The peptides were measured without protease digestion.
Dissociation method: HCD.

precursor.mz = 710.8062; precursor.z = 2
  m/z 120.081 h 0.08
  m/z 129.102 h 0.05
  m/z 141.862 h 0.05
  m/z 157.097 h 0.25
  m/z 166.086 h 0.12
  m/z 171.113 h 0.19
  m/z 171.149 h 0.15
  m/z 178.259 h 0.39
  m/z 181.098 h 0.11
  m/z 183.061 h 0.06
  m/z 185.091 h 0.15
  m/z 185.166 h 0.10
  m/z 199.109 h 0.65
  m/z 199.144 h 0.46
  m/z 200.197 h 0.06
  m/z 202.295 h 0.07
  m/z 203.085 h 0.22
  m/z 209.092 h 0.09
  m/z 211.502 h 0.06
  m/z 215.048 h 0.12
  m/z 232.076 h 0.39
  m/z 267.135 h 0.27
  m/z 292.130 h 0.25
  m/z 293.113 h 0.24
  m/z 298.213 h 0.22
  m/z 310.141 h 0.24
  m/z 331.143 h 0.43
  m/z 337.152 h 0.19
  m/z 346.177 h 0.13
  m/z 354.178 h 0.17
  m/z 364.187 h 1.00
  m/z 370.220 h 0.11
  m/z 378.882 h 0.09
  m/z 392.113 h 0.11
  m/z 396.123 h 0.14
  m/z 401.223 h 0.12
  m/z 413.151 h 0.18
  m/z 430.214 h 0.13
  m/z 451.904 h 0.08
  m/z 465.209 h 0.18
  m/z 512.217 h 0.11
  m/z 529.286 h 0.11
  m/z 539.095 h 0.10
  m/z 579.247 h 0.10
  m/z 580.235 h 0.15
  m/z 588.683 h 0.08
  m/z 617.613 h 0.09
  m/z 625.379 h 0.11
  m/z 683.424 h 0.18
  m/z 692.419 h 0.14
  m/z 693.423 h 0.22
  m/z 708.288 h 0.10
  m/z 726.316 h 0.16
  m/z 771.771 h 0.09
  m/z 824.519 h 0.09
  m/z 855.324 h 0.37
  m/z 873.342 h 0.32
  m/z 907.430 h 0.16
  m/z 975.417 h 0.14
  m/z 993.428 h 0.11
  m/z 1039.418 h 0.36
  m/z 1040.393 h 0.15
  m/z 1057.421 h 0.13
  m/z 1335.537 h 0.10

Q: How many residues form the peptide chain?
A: A total of 12 residues.

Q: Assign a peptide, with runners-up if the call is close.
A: QPQQDEM[Oxidation]PSPTF, high

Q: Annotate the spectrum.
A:
166.086  y(1)
267.135  y(2)
364.187  y(3)
354.178  b(3)
873.342  b(7)
1057.421  b(9)
346.177  y(3)-H2O
209.092  b(2)-NH3
337.152  b(3)-NH3
465.209  b(4)-NH3
579.247  b(5)-H2O
580.235  b(5)-NH3
855.324  b(7)-H2O
993.428  b(9)-CH4SO
1039.418  b(9)-H2O
1040.393  b(9)-NH3
392.113  internal DEM[Oxidation]
120.081  imm(F)

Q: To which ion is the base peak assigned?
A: m/z 364.187 is identified as y(3), representing the last 3 residues (PTF), charge 1+.